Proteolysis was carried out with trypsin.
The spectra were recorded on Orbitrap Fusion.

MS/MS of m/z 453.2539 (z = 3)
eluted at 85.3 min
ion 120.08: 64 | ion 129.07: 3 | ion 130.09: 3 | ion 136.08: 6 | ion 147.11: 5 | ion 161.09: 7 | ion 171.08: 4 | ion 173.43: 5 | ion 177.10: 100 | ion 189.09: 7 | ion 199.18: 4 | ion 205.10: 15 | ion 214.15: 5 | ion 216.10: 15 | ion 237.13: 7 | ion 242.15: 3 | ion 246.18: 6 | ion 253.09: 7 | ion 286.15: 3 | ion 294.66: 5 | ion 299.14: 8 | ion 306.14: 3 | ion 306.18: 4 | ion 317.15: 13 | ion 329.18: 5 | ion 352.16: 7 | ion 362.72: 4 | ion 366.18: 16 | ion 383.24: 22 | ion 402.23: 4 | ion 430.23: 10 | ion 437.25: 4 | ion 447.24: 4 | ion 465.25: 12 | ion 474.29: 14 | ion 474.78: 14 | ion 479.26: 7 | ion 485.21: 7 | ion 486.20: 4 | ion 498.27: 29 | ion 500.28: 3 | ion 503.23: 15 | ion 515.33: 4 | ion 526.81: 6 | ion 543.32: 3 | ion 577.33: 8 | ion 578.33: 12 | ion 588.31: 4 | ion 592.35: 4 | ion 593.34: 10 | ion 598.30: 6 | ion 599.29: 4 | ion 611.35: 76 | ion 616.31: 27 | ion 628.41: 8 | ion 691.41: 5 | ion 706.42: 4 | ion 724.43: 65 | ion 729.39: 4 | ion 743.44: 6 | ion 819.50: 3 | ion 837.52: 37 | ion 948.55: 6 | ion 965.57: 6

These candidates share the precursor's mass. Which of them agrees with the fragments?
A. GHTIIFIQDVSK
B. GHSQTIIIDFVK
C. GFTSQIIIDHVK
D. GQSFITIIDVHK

Candidate C: GFTSQIIIDHVK.

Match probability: 99%
Ions assigned: F immonium 120.08 | y1-NH3 130.09 | y1 147.11 | internal TS-CO 161.09 | internal TS-H2O 171.08 | a2 177.10 | internal TS 189.09 | b2 205.10 | internal QI-CO 214.15 | internal SQ 216.10 | internal HV 237.13 | internal QI 242.15 | y2 246.18 | internal DH 253.09 | internal TSQ-H2O 299.14 | b3 306.14 | y5^2 306.18 | internal TSQ 317.15 | internal SQI 329.18 | internal DHV 352.16 | y6^2 362.72 | internal IDH 366.18 | y3 383.24 | internal TSQI 430.23 | internal IDHV 465.25 | y8-H2O^2 474.29 | y8-NH3^2 474.78 | internal IIDH 479.26 | y4 498.27 | b5-H2O 503.23 | y9^2 526.81 | y10^2 577.33 | y5-H2O 593.34 | y5 611.35 | b6-H2O 616.31 | y6-H2O 706.42 | y6 724.43 | b7-H2O 729.39 | y7 837.52 | y8-NH3 948.55 | y8 965.57